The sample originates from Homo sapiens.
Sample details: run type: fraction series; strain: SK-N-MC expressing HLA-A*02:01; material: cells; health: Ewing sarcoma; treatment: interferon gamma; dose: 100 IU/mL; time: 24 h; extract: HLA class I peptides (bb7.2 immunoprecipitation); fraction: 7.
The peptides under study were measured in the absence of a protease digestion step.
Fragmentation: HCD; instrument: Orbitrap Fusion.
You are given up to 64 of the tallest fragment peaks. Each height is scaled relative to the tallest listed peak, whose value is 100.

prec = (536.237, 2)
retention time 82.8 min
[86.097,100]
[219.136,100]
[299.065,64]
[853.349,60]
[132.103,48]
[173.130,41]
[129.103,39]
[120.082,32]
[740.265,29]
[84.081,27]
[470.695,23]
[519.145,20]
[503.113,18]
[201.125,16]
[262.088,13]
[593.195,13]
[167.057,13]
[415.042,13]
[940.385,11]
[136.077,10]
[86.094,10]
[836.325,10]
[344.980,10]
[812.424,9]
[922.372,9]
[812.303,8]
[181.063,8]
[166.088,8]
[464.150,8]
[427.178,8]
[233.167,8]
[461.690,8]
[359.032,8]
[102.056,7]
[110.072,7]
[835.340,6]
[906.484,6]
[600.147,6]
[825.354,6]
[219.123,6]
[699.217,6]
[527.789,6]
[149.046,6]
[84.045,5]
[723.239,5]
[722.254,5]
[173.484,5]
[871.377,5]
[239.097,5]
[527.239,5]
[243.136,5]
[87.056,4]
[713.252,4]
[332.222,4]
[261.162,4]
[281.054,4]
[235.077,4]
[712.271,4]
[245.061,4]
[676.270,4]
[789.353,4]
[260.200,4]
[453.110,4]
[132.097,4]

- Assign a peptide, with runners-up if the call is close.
  NM(ox)SDEFISL (0.99)

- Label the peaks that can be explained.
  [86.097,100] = imm L/I
[219.136,100] = y2
[299.065,64] = ?
[853.349,60] = b7
[132.103,48] = y1
[173.130,41] = ?
[129.103,39] = ?
[120.082,32] = imm F
[740.265,29] = b6
[84.081,27] = ?
[470.695,23] = ?
[519.145,20] = ?
[503.113,18] = ?
[201.125,16] = y2-H2O
[262.088,13] = b2
[593.195,13] = b5
[167.057,13] = ?
[415.042,13] = ?
[940.385,11] = b8
[136.077,10] = ?
[86.094,10] = ?
[836.325,10] = b7-NH3
[344.980,10] = ?
[812.424,9] = ?
[922.372,9] = b8-H2O
[812.303,8] = ?
[181.063,8] = ?
[166.088,8] = ?
[464.150,8] = b4
[427.178,8] = ?
[233.167,8] = internal FI-CO
[461.690,8] = ?
[359.032,8] = ?
[102.056,7] = imm E
[110.072,7] = ?
[835.340,6] = b7-H2O
[906.484,6] = ?
[600.147,6] = ?
[825.354,6] = a7
[219.123,6] = ?
[699.217,6] = ?
[527.789,6] = ?
[149.046,6] = ?
[84.045,5] = imm E-H2O
[723.239,5] = b6-NH3
[722.254,5] = b6-H2O
[173.484,5] = ?
[871.377,5] = ?
[239.097,5] = ?
[527.239,5] = prec-H2O²⁺
[243.136,5] = ?
[87.056,4] = a1
[713.252,4] = ?
[332.222,4] = y3
[261.162,4] = internal FI
[281.054,4] = ?
[235.077,4] = internal M(ox)S
[712.271,4] = a6
[245.061,4] = b2-NH3
[676.270,4] = ?
[789.353,4] = b7-CH4SO
[260.200,4] = ?
[453.110,4] = ?
[132.097,4] = ?

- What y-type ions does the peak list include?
  y1, y2 and y3.

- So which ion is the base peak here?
  At m/z 86.097: imm L/I, corresponding to the immonium ion of leucine or isoleucine.

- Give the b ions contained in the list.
  b2, b4, b5, b6, b7 and b8.